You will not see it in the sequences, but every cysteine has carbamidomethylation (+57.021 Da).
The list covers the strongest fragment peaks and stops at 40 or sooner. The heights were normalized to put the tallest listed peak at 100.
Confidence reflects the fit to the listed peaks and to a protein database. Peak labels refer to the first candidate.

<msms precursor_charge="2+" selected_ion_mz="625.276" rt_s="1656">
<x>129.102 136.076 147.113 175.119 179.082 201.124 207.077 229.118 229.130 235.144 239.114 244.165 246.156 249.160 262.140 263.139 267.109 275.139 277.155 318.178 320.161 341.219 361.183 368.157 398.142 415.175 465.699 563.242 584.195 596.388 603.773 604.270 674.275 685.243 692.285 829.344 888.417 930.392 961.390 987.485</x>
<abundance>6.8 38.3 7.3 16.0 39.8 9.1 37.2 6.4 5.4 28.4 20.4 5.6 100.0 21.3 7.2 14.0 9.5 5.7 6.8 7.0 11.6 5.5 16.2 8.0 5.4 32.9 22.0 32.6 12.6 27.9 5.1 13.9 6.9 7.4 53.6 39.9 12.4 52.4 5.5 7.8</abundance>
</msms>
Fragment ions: 175.119 [y1 +R], 246.156 [y2 +A], 361.183 [y3 +D], 563.242 [y5 +SD], 692.285 [y6 +E], 829.344 [y7 +H], 415.175 [y7 2+], 930.392 [y8 +T], 465.699 [y8 2+], 207.077 [b1 +[+43.0058]-Y], 320.161 [b2 +I], 229.130 [y2-NH3], 674.275 [y6-H2O], 179.082 [a1], 239.114 [internal TH], 267.109 [internal HE], 368.157 [internal THE], 136.076 [imm. Y]
Rank 1: [+43.0058]-YITHESDDAR
Estimated confidence: 0.99
Modified residues: carbamylation on the N-terminus | Calculated monoisotopic mass: 1248.5371 Da | Share of listed intensity explained: 70% | Precursor neutral mass: 1248.537 Da

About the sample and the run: Sample origin: Homo sapiens. Recorded for this sample: clinical group: histologically normal; time: adult; material: CD4+ T cells; extract: basic reversed-phase peptide fractionation; method: basic reversed-phase fractionation, LTQ Orbitrap Elite; fraction: 07. Cleaved with trypsin. MS2 fragmentation method: HCD.